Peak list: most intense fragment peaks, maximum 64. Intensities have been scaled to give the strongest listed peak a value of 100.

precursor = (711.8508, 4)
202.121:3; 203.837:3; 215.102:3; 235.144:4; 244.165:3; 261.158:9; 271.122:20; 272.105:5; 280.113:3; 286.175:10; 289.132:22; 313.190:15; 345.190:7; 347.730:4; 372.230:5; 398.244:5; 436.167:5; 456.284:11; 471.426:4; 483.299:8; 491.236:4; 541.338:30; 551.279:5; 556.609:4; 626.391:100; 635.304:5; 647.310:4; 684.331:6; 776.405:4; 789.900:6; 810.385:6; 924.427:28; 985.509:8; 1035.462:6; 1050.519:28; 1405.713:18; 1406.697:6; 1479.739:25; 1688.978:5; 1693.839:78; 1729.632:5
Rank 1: C(cam)KPVNTFVH(cam)EPLVDVQNVC(cam)FQEK
Confidence: 0.25
Next best: C(cam)KPVNTFVHE(cam)PLVDVQNVC(cam)FQEK, 0.10; other, 0.65
Observed mass: 2843.374 Da
Labelled peaks, taking the likeliest candidate:
1693.839  b14+
924.427  y7+
1479.739  b12+
289.132  b2+
271.122  b2-H2O+
810.385  y6+
1035.462  y8-NH3+
789.900  b13++
272.105  b2-NH3+
551.279  y4+
436.167  int. C(cam)FQ
635.304  b10++

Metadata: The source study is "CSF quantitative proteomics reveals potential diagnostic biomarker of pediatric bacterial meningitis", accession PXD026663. Species sampled: Homo sapiens. Experimental condition: material: cerebrospinal fluid. For digestion, trypsin was used. Mass spectrometer used: Q Exactive. Charge deconvolution was applied to those fragments whose charge was readable.